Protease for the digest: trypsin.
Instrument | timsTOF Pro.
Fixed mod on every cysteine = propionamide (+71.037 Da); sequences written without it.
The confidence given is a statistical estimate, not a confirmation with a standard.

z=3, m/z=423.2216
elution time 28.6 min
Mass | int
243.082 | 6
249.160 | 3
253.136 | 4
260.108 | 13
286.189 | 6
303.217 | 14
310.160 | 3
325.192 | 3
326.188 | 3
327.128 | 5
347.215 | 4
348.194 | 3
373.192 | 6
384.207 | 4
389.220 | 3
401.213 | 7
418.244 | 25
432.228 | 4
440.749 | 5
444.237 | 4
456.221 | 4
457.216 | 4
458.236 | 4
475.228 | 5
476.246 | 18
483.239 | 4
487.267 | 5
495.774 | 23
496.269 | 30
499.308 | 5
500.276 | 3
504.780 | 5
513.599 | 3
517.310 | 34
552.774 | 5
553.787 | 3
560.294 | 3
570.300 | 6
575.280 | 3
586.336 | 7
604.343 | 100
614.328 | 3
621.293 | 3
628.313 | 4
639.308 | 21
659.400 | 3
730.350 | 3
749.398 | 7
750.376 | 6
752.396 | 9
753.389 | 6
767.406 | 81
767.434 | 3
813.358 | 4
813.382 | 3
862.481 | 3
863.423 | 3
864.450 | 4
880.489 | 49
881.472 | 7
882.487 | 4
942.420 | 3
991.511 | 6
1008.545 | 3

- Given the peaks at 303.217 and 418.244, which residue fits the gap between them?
  A residue mass of 115.027, that of aspartate (D), matches the observed gap of 115.027.

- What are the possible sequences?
  * GAMQLYSVDRK (0.99)

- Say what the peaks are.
  303.217 [y2], 418.244 [y3], 517.310 [y4], 604.343 [y5], 767.406 [y6], 384.207 [y6²⁺], 880.489 [y7], 440.749 [y7²⁺], 1008.545 [y8], 504.780 [y8²⁺], 570.300 [y9²⁺], 260.108 [b3], 286.189 [y2-NH3], 401.213 [y3-NH3], 586.336 [y5-H2O], 749.398 [y6-H2O], 750.376 [y6-NH3], 862.481 [y7-H2O], 495.774 [y8-H2O²⁺], 496.269 [y8-NH3²⁺], 483.239 [b5-H2O], 373.192 [int(MQL)], 458.236 [int(SVDR)]